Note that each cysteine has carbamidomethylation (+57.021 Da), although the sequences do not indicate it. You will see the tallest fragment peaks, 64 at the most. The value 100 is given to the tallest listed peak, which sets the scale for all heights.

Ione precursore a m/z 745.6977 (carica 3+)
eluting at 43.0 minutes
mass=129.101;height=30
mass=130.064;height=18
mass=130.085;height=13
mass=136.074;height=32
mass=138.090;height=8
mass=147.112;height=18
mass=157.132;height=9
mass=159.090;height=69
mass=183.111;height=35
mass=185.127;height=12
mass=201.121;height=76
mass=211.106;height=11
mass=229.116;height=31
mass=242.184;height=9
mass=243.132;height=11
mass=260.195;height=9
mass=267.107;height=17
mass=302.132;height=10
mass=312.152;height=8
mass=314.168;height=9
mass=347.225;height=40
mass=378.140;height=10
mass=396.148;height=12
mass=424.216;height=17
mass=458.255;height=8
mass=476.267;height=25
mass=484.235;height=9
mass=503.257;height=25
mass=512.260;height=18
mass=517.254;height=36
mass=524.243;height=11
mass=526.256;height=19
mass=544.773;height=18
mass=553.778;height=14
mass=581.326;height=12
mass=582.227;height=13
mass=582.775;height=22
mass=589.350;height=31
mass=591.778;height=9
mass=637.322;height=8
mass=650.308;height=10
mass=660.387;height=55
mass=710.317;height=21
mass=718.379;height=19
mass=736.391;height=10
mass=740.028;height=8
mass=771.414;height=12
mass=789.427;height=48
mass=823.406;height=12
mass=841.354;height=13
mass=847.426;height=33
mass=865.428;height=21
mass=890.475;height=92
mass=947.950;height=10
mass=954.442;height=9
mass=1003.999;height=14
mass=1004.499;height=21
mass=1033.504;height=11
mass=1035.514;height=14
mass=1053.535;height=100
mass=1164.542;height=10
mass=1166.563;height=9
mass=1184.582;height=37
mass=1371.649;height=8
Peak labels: {"y1 +K": 147.11, "y2 +L": 260.20, "y3 +S": 347.23, "y4 +E": 476.27, "y5 +L": 589.35, "y6 +A": 660.39, "y7 +E": 789.43, "y8 +T": 890.48, "y9 +Y": 1053.54, "y10 +M": 1184.58, "b2 +EV": 229.12, "b6": 736.39, "b7 +E": 865.43, "b8^2 +W": 526.26, "b9^2 +M": 591.78, "y1-18": 129.10, "y1-17": 130.09, "y2-18": 242.18, "y4-18": 458.26, "y7-18": 771.41, "y10-18": 1166.56, "b2-18": 211.11, "b5-18": 581.33, "b6-18": 718.38, "b7-18": 847.43, "b7-18^2": 424.22, "b8-18": 1033.50, "b8-18^2": 517.25, "b9-18": 1164.54, "b9-18^2": 582.78, "a2": 201.12, "prec-17^3": 740.03, "internal AL-28": 157.13, "internal AL": 185.13, "internal LE": 243.13, "internal EH": 267.11, "internal TEA": 302.13, "internal EAL": 314.17, "internal EHE-18": 378.14, "internal EHE": 396.15, "internal KEHE": 524.24, "internal EHEW": 582.23, "Y immonium": 136.07, "W immonium": 159.09}
ID: EVLKEHEWMYTEALESLK - confident
Modified residues: none
Elemental formula: C101H155N23O32S
Theoretical neutral mass: 2234.0929 Da
Precursor error: -9.7 ppm
Share of listed intensity explained: 79%
Residues whose order the peaks leave open: E1-V2, L3-H6

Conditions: The origin of the sample is Homo sapiens. Enzymatic digestion was performed using trypsin. Acquired with HCD fragmentation.